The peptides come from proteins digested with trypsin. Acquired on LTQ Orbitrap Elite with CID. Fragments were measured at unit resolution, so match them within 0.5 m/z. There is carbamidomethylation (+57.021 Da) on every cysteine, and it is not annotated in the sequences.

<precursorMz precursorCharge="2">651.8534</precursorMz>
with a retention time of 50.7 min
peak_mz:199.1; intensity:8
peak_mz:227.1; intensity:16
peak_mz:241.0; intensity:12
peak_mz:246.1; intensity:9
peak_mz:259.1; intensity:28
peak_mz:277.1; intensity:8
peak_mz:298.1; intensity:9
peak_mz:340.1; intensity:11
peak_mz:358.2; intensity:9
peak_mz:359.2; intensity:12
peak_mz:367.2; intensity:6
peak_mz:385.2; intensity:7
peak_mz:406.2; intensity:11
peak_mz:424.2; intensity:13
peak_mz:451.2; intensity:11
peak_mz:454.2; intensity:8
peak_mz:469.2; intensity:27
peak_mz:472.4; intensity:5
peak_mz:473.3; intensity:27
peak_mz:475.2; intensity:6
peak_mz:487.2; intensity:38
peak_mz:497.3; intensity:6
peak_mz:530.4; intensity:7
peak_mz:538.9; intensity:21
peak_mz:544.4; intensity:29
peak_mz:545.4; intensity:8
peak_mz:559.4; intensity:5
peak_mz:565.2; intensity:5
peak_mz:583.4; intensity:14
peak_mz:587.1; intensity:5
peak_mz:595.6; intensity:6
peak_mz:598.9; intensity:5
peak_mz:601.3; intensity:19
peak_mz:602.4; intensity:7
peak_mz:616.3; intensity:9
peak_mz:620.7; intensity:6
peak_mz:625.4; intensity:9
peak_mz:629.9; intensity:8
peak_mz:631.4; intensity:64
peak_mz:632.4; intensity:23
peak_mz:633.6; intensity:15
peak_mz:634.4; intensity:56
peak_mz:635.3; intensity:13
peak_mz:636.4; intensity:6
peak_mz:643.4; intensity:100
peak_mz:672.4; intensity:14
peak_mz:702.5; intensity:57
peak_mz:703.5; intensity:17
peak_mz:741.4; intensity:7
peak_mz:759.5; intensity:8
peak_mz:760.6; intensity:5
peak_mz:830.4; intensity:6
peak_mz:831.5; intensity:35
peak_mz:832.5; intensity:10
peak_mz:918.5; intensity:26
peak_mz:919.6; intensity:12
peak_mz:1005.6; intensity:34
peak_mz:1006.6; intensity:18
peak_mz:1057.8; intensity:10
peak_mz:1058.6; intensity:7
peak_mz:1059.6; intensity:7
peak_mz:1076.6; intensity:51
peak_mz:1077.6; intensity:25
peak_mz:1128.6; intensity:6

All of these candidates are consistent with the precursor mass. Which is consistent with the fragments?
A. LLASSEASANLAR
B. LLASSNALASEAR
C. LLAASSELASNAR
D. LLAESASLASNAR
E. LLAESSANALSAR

It's A: LLASSEASANLAR.

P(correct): 0.99
Peak labels:
  199.1 a2
  227.1 b2
  246.1 y2
  298.1 b3
  359.2 y3
  367.2 b4-H2O
  385.2 b4
  454.2 b5-H2O
  472.4 b5
  473.3 y4
  538.9 y11^2
  544.4 y5
  545.4 y5 M+1
  583.4 b6-H2O
  595.6 y12^2
  601.3 b6
  602.4 b6 M+1
  631.4 y6
  632.4 y6 M+1
  672.4 b7
  702.5 y7
  703.5 y7 M+1
  741.4 b8-H2O
  759.5 b8
  830.4 b9
  831.5 y8
  832.5 y8 M+1
  918.5 y9
  919.6 y9 M+1
  1005.6 y10
  1006.6 y10 M+1
  1059.6 y11-NH3
  1076.6 y11
  1077.6 y11 M+1
  1128.6 b12